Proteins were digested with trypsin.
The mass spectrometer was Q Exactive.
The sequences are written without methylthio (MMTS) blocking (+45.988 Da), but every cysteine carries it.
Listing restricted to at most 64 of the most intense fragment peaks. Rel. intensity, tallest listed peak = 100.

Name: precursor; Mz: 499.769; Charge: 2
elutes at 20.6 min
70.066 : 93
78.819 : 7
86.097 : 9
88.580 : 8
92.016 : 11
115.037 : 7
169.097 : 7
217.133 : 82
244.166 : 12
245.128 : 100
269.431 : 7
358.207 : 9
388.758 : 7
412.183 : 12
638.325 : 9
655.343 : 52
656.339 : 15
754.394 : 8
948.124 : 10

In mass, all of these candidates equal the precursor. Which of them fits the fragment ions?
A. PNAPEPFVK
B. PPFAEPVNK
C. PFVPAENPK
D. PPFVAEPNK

C; PFVPAENPK.

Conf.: firm
Annotation:
imm. P 70.066
int(PA) 169.097
a2 217.133
y2 244.166
b2 245.128
y3 358.207
int(PAEN) 412.183
y6-NH3 638.325
y6 655.343